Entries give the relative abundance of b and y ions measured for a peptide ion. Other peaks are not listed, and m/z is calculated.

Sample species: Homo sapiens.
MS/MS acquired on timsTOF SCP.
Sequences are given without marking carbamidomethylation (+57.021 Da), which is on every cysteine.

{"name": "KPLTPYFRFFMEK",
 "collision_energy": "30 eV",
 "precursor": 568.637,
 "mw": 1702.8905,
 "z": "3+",
 "mass_to_charge": [339.239,407.196,440.287,554.264,632.813,683.337,701.333,714.878,739.879,779.400,788.405,1004.502,1264.618],
 "int": [32,19,22,29,35,73,31,40,58,42,100,29,14],
 "annotation": ["b3","y3","b4","y4","y9(2+)","y10(2+)","y5","b11(2+)","y11(2+)","b12(2+)","y12(2+)","y7","y9"]}

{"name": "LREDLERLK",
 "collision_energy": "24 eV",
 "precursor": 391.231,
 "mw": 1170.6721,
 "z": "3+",
 "mass_to_charge": [329.716,399.235,416.298,456.749,513.291,514.262,529.801,545.341,627.346,658.425,756.389,773.452,912.490],
 "int": [73,49,60,77,55,67,74,100,60,38,38,26,26],
 "annotation": ["y5(2+)","b3","y3","b7(2+)","b8(2+)","b4","y8(2+)","y4","b5","y5","b6","y6","b7"]}

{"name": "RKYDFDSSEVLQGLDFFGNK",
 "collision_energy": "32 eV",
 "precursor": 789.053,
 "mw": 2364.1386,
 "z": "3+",
 "mass_to_charge": [465.246,513.256,564.751,569.798,612.314,614.286,619.332,670.828,727.341,734.857,819.910,840.425,877.423,897.446,1025.505,1128.496,1138.589,1227.564],
 "int": [75,97,93,98,78,99,59,82,42,91,89,96,83,64,53,100,41,31],
 "annotation": ["y4","y9(2+)","b9(2+)","y10(2+)","y5","b10(2+)","y11(2+)","b11(2+)","y6","b12(2+)","b14(2+)","y7","b15(2+)","y8","y9","b9","y10","b10"]}

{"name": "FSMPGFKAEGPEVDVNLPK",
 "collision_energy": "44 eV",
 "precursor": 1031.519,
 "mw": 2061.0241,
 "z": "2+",
 "mass_to_charge": [244.166,471.293,570.361,784.456,795.386,995.466,1010.552],
 "int": [94,100,45,25,44,77,76],
 "annotation": ["y2","y4","y5","y7","b7","b9","y9"]}

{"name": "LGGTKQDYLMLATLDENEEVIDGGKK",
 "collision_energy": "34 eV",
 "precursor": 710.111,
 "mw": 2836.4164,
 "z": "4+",
 "mass_to_charge": [389.251,432.217,488.759,504.278,554.279,610.821,617.362,666.818,700.362,716.430,723.360,773.883,809.402,810.919,845.473,863.426,865.944,931.464,932.461,976.510,1088.558,1107.550,1332.628],
 "int": [33,58,21,33,66,59,12,67,51,58,51,55,50,100,41,70,55,59,33,18,61,7,12],
 "annotation": ["y4","b8(2+)","b9(2+)","y5","b10(2+)","b11(2+)","y6","y12(2+)","b7","y7","y13(2+)","y14(2+)","y15(2+)","b15(2+)","y8","b8","y16(2+)","y17(2+)","b17(2+)","b9","y10","b10","y12"]}

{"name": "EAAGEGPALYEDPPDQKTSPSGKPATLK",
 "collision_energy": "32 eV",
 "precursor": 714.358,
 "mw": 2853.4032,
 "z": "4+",
 "mass_to_charge": [493.287,515.210,529.334,671.888,683.299,777.928,796.384,826.454,883.968,948.489,959.447,985.568,1030.021,1088.490,1122.081],
 "int": [74,36,92,81,42,94,29,100,86,52,24,40,76,33,34],
 "annotation": ["y10(2+)","b6","y5","y13(2+)","b8","y15(2+)","b9","y16(2+)","y17(2+)","y18(2+)","b10","y10","y19(2+)","b11","y21(2+)"]}

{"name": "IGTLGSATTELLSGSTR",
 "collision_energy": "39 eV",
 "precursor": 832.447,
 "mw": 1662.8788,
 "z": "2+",
 "mass_to_charge": [420.220,442.266,507.252,529.298,600.335,620.336,733.420,862.463,1064.558],
 "int": [54,100,28,13,51,38,26,5,23],
 "annotation": ["y4","b5","y5","b6","b7","y6","y7","y8","y10"]}

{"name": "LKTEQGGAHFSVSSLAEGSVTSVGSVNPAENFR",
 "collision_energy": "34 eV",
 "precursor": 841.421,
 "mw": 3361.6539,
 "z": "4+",
 "mass_to_charge": [322.187,367.185,424.206,461.741,472.277,473.741,517.257,545.767,565.273,578.791,595.302,636.310,638.818,671.841,689.341,715.357,733.363,738.876,771.899,807.418,847.406,871.939,900.450,943.966,946.474,993.500,1033.506,1044.024,1090.528,1165.585,1189.596,1209.101,1315.656,1377.676],
 "int": [50,77,100,42,32,65,56,48,30,55,80,90,55,32,68,50,44,49,67,82,87,76,57,44,36,41,24,70,29,25,26,53,21,21],
 "annotation": ["y2","y6(2+)","y7(2+)","b9(2+)","b4","y8(2+)","y9(2+)","y10(2+)","y4","b11(2+)","y11(2+)","y5","y12(2+)","b13(2+)","y13(2+)","b14(2+)","y6","y14(2+)","b15(2+)","b16(2+)","y7","b17(2+)","b18(2+)","b19(2+)","y8","b20(2+)","y9","b21(2+)","y10","b24(2+)","y11","b25(2+)","b27(2+)","y13"]}

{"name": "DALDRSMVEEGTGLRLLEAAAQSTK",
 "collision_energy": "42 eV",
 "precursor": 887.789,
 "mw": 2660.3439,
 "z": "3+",
 "mass_to_charge": [248.160,335.193,605.325,758.428,888.424,918.489,1002.525,1146.510,1207.603],
 "int": [46,56,37,33,93,34,100,45,77],
 "annotation": ["y2","y3","y6","y15(2+)","b8","y9","y19(2+)","b10","b23(2+)"]}